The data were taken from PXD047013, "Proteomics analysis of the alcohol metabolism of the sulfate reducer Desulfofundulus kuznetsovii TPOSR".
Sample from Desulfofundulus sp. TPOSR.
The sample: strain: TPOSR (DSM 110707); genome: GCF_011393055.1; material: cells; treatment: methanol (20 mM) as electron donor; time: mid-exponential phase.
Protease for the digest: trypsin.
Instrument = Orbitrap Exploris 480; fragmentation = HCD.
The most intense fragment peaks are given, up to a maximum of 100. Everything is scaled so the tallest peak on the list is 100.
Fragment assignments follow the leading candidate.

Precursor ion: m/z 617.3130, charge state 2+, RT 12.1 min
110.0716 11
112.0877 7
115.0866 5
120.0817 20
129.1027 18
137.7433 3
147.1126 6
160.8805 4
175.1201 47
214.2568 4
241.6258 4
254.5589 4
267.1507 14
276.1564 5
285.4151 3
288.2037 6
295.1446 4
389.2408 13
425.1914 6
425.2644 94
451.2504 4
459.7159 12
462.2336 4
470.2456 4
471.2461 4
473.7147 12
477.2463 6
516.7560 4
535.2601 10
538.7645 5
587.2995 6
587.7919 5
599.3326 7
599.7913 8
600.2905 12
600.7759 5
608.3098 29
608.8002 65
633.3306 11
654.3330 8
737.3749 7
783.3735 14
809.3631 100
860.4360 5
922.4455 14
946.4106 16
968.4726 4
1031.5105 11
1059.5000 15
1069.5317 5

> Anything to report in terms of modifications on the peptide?
No, none.

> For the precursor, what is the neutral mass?
The neutral mass is 1232.611 Da, from (m/z − 1.00728) × 2.

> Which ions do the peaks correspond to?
{"175.12": "y1", "288.20": "y2", "425.26": "y3", "654.33": "y5", "783.37": "y6", "470.25": "y7^2+", "295.14": "b2", "451.25": "b3", "809.36": "b6", "946.41": "b7", "473.71": "b7^2+", "1059.50": "b8", "922.45": "y7-NH3", "1069.53": "y8-NH3", "535.26": "y8-NH3^2+", "267.15": "a2", "1031.51": "a8", "608.31": "p-H2O^2+", "608.80": "p-NH3^2+", "110.07": "imm(H)", "112.09": "imm(R-NH3)", "120.08": "imm(F)"}

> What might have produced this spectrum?
FFRENDHIR
Confidence: almost certain, 99%
Other candidates: none in contention

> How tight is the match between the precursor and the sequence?
theoretical_mz=617.3098; error=+5.2 ppm.

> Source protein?
LexA repressor (lexA, A0A1M6BKH9, Desulfofundulus thermosubterraneus), residues 165 to 173.